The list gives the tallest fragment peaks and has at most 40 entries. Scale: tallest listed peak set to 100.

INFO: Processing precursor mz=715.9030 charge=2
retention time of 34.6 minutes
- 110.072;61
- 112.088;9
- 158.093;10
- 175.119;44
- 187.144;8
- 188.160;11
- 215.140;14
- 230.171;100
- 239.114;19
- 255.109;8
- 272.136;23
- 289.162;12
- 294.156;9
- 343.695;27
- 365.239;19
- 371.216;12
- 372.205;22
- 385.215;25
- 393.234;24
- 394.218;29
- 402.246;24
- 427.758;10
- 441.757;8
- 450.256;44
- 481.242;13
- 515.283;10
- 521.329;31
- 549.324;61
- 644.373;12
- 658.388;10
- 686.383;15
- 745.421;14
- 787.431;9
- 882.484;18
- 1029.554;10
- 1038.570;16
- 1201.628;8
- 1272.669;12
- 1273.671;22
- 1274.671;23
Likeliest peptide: (+229.16)-YGVHTLEINR
Reliability: 99%
Precursor mass error: +2.4 ppm | Backbone bonds with an ion: 8 of 9 | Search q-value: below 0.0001 | Source protein: Myomesin 2 (Myom2, Q14BI5) | Residues: 209-218 | Taxon: Mus musculus
Peaks accounted for:
175.119 y(1)
289.162 y(2)
402.246 y(3)
644.373 y(5)
745.421 y(6)
882.484 y(7)
1038.570 y(9)
393.234 b(1)
450.256 b(2)
549.324 b(3)
686.383 b(4)
787.431 b(5)
394.218 b(5)^2+
1029.554 b(7)
515.283 b(7)^2+
158.093 y(1)-NH3
272.136 y(2)-NH3
441.757 b(6)-H2O^2+
365.239 a(1)
521.329 a(3)
658.388 a(4)
187.144 int TL-CO
215.140 int TL
239.114 int HT
294.156 int GVH
481.242 int HTLE
110.072 H immonium
112.088 R-NH3 immonium
230.171 intact tag

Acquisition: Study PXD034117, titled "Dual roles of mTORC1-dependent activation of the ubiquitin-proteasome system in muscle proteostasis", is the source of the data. organism=Mus musculus. Recorded for this sample: material: skeletal muscle. Proteins were subjected to digestion with trypsin. Mass spectrometer: Q Exactive HF.